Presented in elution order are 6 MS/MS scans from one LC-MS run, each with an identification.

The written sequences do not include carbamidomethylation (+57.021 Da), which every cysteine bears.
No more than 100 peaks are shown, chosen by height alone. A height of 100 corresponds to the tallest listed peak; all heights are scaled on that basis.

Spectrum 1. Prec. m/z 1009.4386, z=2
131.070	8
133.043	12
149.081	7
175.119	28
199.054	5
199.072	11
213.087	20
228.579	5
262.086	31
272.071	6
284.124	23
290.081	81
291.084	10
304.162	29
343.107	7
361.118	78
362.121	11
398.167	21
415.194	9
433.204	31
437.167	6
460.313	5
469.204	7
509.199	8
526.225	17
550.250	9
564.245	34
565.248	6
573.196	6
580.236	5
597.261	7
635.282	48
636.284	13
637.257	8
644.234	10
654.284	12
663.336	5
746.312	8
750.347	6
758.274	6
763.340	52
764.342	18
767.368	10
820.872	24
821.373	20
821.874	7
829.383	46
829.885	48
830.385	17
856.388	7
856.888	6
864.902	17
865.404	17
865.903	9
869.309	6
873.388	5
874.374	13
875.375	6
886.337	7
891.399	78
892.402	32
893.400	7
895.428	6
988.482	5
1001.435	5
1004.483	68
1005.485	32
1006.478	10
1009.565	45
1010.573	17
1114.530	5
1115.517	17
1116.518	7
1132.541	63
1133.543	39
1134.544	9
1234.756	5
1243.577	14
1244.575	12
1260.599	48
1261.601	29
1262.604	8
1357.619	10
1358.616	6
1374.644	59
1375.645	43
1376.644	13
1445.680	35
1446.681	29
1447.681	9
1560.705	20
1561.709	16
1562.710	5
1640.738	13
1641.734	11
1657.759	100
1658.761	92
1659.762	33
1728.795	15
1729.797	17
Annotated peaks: 133.043 a1, 175.119 y1, 213.087 internal-PD, 262.086 a2, 272.071 b2-H2O, 284.124 internal-APD, 290.081 b2, 291.084 b2 M+1, 304.162 y2, 343.107 b3-H2O, 361.118 b3, 362.121 b3 M+1, 398.167 internal-PDAN, 415.194 y3-H2O, 433.204 y3, 526.225 internal-PDANQ, 564.245 y4, 565.248 y4 M+1, 573.196 b5, 635.282 y5, 636.284 y5 M+1, 644.234 b6, 654.284 internal-PDANQQ, 746.312 y6-NH3, 758.274 b7, 763.340 y6, 764.342 y6 M+1, 820.872 y14-NH3++, 821.373 y14-NH3++ M+1, 821.874 y14-NH3++ M+2, 829.383 y14++, 829.885 y14++ M+1, 830.385 y14++ M+2, 856.388 y15-NH3++, 856.888 y15-NH3++ M+1, 864.902 y15++, 865.404 y15++ M+1, 865.903 y15++ M+2, 869.309 b8-NH3, 873.388 y7-H2O, 874.374 y7-NH3, 875.375 y7-NH3 M+1, 886.337 b8, 891.399 y7, 892.402 y7 M+1, 893.400 y7 M+2, 1004.483 y8, 1005.485 y8 M+1, 1114.530 y9-H2O, 1115.517 y9-NH3, 1116.518 y9-NH3 M+1, 1132.541 y9, 1133.543 y9 M+1, 1134.544 y9 M+2, 1243.577 y10-NH3, 1244.575 y10-NH3 M+1, 1260.599 y10, 1261.601 y10 M+1, 1262.604 y10 M+2, 1357.619 y11-NH3, 1358.616 y11-NH3 M+1, 1374.644 y11, 1375.645 y11 M+1, 1376.644 y11 M+2, 1445.680 y12, 1446.681 y12 M+1, 1447.681 y12 M+2, 1560.705 y13, 1561.709 y13 M+1, 1562.710 y13 M+2, 1640.738 y14-NH3, 1641.734 y14-NH3 M+1, 1657.759 y14, 1658.761 y14 M+1, 1659.762 y14 M+2, 1728.795 y15, 1729.797 y15 M+1
Sequences that fit:
1. CEAPDANQQLQQAMEER: high, 99%

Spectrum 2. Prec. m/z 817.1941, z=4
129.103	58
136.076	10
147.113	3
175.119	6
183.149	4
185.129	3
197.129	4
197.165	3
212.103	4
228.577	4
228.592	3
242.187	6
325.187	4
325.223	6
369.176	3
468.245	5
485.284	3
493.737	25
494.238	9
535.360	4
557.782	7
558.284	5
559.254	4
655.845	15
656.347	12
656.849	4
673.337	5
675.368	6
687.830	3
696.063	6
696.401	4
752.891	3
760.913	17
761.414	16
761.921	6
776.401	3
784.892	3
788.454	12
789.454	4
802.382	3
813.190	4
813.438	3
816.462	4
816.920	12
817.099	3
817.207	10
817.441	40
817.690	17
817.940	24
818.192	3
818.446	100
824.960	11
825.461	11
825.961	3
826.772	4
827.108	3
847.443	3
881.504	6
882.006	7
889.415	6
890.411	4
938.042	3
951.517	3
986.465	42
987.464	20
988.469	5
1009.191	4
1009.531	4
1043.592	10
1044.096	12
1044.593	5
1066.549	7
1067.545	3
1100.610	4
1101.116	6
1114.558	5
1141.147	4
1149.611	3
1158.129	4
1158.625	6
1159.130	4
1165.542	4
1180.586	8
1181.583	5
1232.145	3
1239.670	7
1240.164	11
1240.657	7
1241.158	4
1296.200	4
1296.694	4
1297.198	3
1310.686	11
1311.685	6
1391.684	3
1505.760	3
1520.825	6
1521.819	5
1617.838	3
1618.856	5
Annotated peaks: 136.076 imm Y, 175.119 y1, 185.129 internal-AI, 197.129 internal-PV, 212.103 internal-NP, 242.187 b2, 325.187 internal-PNL, 325.223 b3-H2O, 493.737 y8++, 494.238 y8++ M+1, 535.360 internal-PIPVK, 557.782 y9++, 558.284 y9++ M+1, 655.845 y11++, 656.347 y11++ M+1, 656.849 y11++ M+2, 673.337 y5, 675.368 b7, 687.830 b13-NH3++, 696.063 y18+++, 696.401 y18+++ M+1, 752.891 b14++, 760.913 y13++, 761.414 y13++ M+1, 761.921 y13++ M+2, 788.454 b8, 789.454 b8 M+1, 802.382 y6, 824.960 y14++, 825.461 y14++ M+1, 825.961 y14++ M+2, 826.772 y21+++, 827.108 y21+++ M+1, 881.504 y15++, 882.006 y15++ M+1, 889.415 y7, 890.411 y7 M+1, 938.042 y16++, 951.517 b9, 986.465 y8, 987.464 y8 M+1, 988.469 y8 M+2, 1043.592 y18++, 1044.096 y18++ M+1, 1044.593 y18++ M+2, 1066.549 b10, 1067.545 b10 M+1, 1100.610 y19++, 1101.116 y19++ M+1, 1114.558 y9, 1149.611 y20-NH3++, 1158.129 y20++, 1158.625 y20++ M+1, 1159.130 y20++ M+2, 1180.586 b11, 1181.583 b11 M+1, 1239.670 y21++, 1240.164 y21++ M+1, 1240.657 y21++ M+2, 1241.158 y21++ M+3, 1296.200 y22++, 1296.694 y22++ M+1, 1297.198 y22++ M+2, 1310.686 y11, 1311.685 y11 M+1, 1391.684 b13, 1520.825 y13, 1521.819 y13 M+1, 1617.838 b15
Sequences that fit:
1. KITSSSAIYDNPNLIKPIPVKPSENQQQR: high, 99%

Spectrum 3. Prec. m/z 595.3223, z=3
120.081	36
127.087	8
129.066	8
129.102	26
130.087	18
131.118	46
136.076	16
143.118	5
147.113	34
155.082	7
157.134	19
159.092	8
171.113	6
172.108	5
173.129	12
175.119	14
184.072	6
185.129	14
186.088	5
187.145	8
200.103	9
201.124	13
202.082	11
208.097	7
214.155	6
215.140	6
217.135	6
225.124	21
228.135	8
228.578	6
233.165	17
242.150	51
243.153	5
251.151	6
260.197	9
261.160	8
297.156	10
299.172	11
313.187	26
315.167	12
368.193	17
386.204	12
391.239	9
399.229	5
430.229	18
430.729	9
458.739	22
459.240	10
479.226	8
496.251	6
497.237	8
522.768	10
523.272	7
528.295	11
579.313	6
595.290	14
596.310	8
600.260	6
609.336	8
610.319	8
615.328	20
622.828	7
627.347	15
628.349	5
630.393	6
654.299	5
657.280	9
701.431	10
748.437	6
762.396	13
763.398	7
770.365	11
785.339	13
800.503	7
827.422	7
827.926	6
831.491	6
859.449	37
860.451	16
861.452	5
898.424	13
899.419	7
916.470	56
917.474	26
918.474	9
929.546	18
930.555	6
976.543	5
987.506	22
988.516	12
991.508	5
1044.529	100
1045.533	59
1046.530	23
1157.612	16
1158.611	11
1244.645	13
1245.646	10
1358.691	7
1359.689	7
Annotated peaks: 120.081 imm F, 127.087 internal-GP-CO, 129.066 internal-GA, 129.102 y1-H2O, 130.087 y1-NH3, 143.118 internal-LG-CO, 147.113 y1, 155.082 internal-GP, 157.134 internal-AL-CO, 171.113 internal-LG, 172.108 internal-QA-CO, 173.129 internal-SL-CO, 184.072 internal-NS-H2O, 185.129 internal-AL, 186.088 internal-GAG, 200.103 internal-QA, 201.124 internal-SL, 202.082 internal-NS, 214.155 a2, 225.124 b2-NH3, 228.135 internal-LN, 242.150 b2, 243.153 b2 M+1, 260.197 y2, 297.156 internal-LNS-H2O, 299.172 internal-ALN, 313.187 b3, 315.167 internal-LNS, 386.204 internal-ALNS, 391.239 y3, 430.229 y7++, 430.729 y7++ M+1, 458.739 y8++, 459.240 y8++ M+1, 522.768 y10++, 523.272 y10++ M+1, 528.295 y4, 579.313 y11++, 600.260 internal-PFSHM, 609.336 b6-H2O, 610.319 b6-NH3, 615.328 y5, 622.828 y12++, 627.347 b6, 628.349 b6 M+1, 762.396 y6, 763.398 y6 M+1, 827.422 y16-NH3++, 827.926 y16-NH3++ M+1, 859.449 y7, 860.451 y7 M+1, 861.452 y7 M+2, 916.470 y8, 917.474 y8 M+1, 918.474 y8 M+2, 987.506 y9, 988.516 y9 M+1, 1044.529 y10, 1045.533 y10 M+1, 1046.530 y10 M+2, 1157.612 y11, 1158.611 y11 M+1, 1244.645 y12, 1245.646 y12 M+1, 1358.691 y13, 1359.689 y13 M+1
Sequences that fit:
1. IQALNSLGAGPFSHMIK: high, 99%

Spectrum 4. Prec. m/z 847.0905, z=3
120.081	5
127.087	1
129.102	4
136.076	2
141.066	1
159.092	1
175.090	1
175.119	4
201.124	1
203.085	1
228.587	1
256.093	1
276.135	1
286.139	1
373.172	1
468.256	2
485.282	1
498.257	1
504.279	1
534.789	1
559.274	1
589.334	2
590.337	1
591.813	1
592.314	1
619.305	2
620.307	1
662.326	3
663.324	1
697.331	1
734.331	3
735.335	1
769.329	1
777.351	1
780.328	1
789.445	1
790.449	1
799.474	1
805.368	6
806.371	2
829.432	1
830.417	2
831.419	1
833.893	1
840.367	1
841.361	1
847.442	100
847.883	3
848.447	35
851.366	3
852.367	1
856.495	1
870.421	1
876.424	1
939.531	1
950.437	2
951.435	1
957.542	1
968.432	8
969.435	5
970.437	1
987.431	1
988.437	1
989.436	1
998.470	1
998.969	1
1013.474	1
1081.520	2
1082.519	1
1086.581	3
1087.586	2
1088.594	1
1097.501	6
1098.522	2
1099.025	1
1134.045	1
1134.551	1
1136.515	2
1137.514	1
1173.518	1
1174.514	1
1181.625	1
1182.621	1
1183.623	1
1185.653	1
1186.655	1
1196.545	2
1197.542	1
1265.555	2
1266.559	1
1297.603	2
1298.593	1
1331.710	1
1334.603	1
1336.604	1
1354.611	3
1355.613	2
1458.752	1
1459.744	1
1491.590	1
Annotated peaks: 120.081 imm F, 136.076 imm Y, 175.119 y1, 201.124 internal-TV, 286.139 internal-EVG, 373.172 internal-VGTD, 498.257 internal-PLGTE, 504.279 y4, 534.789 b10-H2O++, 589.334 b5, 590.337 b5 M+1, 619.305 y5, 620.307 y5 M+1, 734.331 y6, 735.335 y6 M+1, 799.474 b7, 805.368 y7, 806.371 y7 M+1, 856.495 b8, 939.531 b9-H2O, 957.542 b9, 968.432 y8, 969.435 y8 M+1, 970.437 y8 M+2, 1081.520 y9, 1082.519 y9 M+1, 1086.581 b10, 1087.586 b10 M+1, 1088.594 b10 M+2, 1185.653 b11, 1186.655 b11 M+1, 1196.545 y10, 1197.542 y10 M+1, 1297.603 y11, 1336.604 y12-H2O, 1354.611 y12, 1355.613 y12 M+1, 1458.752 b14, 1459.744 b14 M+1
Sequences that fit:
1. KLEAFPLGTEVGTDIYADDETVR: high, 99%

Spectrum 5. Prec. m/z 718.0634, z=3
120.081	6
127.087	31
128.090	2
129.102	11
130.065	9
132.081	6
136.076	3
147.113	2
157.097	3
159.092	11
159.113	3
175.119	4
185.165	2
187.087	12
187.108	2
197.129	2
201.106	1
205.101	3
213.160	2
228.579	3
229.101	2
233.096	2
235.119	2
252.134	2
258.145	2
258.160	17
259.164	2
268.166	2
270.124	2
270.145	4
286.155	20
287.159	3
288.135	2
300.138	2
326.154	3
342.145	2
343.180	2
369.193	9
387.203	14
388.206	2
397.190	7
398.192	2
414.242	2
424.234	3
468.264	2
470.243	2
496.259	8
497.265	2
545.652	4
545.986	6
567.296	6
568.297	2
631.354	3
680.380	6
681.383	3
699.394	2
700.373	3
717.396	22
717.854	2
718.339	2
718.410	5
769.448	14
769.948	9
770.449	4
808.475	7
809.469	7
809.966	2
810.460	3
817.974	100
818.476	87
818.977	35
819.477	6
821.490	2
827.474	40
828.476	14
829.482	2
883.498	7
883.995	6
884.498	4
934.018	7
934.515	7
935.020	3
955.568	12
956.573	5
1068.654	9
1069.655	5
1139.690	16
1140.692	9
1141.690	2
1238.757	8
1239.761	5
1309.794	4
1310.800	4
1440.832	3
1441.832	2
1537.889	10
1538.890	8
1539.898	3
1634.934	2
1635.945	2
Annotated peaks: 159.092 imm W, 175.119 y1, 185.165 internal-VL-CO, 197.129 internal-PV, 201.106 internal-MP-CO, 205.101 internal-TM-CO, 213.160 internal-VL, 229.101 internal-MP, 233.096 internal-TM, 258.160 a2, 259.164 a2 M+1, 270.124 internal-WT-H2O, 286.155 b2, 287.159 b2 M+1, 288.135 internal-WT, 300.138 internal-PMA, 326.154 internal-MPP, 369.193 b3-H2O, 387.203 b3, 388.206 b3 M+1, 397.190 internal-PPMA, 398.192 internal-PPMA M+1, 414.242 y7++, 470.243 internal-PMAVA, 496.259 internal-PPMAV, 497.265 internal-PPMAV M+1, 567.296 internal-PPMAVA, 568.297 internal-PPMAVA M+1, 631.354 y5, 769.448 y14++, 769.948 y14++ M+1, 770.449 y14++ M+2, 809.469 y7-H2O, 827.474 y7, 828.476 y7 M+1, 829.482 y7 M+2, 883.498 y16++, 883.995 y16++ M+1, 884.498 y16++ M+2, 934.018 y17++, 934.515 y17++ M+1, 935.020 y17++ M+2, 955.568 y8, 956.573 y8 M+1, 1068.654 y9, 1069.655 y9 M+1, 1139.690 y10, 1140.692 y10 M+1, 1141.690 y10 M+2, 1238.757 y11, 1239.761 y11 M+1, 1309.794 y12, 1310.800 y12 M+1, 1440.832 y13, 1441.832 y13 M+1, 1537.889 y14, 1538.890 y14 M+1, 1539.898 y14 M+2
Sequences that fit:
1. VWTMPPMAVALKPVLQQSR: high, 99%

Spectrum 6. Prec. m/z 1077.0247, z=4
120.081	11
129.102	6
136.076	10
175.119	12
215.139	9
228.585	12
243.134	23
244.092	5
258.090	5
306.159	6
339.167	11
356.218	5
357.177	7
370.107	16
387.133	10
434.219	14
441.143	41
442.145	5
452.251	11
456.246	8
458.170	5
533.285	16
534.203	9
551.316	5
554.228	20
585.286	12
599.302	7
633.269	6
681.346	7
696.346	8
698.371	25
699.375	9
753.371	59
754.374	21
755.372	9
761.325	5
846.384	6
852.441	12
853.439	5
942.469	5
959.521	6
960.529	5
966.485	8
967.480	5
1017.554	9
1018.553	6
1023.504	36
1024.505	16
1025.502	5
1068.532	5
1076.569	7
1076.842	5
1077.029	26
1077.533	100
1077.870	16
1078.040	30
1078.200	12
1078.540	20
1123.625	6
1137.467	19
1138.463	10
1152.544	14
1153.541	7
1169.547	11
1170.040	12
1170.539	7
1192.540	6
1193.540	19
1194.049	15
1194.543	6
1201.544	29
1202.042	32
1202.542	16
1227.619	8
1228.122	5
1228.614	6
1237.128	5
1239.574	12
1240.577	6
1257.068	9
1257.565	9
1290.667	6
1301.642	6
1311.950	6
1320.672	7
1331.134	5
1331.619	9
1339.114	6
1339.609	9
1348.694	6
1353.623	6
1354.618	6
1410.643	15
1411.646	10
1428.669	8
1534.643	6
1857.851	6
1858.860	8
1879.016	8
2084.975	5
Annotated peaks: 120.081 imm F, 136.076 imm Y, 175.119 y1, 215.139 a2, 243.134 b2, 306.159 y2, 339.167 internal-IEN-H2O, 356.218 b3, 357.177 internal-IEN, 387.133 internal-PCE, 434.219 y3, 456.246 internal-IENV, 533.285 y4, 534.203 internal-PCEF, 599.302 b5, 633.269 internal-PCEFV, 681.346 b6-NH3, 696.346 y5, 698.371 b6, 699.375 b6 M+1, 753.371 y6, 754.374 y6 M+1, 755.372 y6 M+2, 761.325 internal-PCEFVQ, 852.441 y7, 853.439 y7 M+1, 966.485 y8, 967.480 y8 M+1, 1023.504 y9, 1024.505 y9 M+1, 1025.502 y9 M+2, 1077.029 p++++, 1152.544 y10, 1153.541 y10 M+1, 1227.619 y23-NH3++, 1228.122 y23-NH3++ M+1, 1228.614 y23-NH3++ M+2, 1239.574 y11, 1240.577 y11 M+1, 1353.623 y12, 1354.618 y12 M+1, 1410.643 y13, 1411.646 y13 M+1
Sequences that fit:
1. IEIENVPCEFVQNFDPHYPIILGGLGNSEGNVGYVQMR: fairly high, 90%

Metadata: In terms of species, the sample is from Homo sapiens. The sample: material: stress granule immunoprecipitate; genotype: FUS wild type; treatment: anti-GFP pull-down (GFP-G3BP1); stress: sodium arsenite 0.5 mM. Peptides were produced with trypsin as the protease. The instrument in this experiment was Orbitrap Exploris 480; ions were fragmented by HCD.